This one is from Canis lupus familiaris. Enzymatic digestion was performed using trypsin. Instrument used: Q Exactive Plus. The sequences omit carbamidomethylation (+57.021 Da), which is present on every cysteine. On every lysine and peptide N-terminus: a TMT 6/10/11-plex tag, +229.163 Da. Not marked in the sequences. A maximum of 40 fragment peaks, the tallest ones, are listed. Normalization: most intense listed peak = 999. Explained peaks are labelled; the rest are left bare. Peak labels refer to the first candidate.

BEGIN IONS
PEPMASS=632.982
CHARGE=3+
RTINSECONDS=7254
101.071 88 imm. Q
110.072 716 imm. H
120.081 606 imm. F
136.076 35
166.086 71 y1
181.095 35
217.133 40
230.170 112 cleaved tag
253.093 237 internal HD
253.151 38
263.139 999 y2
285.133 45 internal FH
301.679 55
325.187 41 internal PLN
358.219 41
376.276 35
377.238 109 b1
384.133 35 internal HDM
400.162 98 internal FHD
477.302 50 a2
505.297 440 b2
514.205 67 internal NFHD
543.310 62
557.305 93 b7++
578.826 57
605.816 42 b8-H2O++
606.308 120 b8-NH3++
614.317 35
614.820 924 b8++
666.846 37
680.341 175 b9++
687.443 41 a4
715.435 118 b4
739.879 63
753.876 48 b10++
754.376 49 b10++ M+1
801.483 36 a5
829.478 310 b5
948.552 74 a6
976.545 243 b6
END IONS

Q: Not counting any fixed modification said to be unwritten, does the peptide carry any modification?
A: The answer is no.

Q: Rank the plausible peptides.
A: FQPLNFHDMFQPF
P(correct): 99%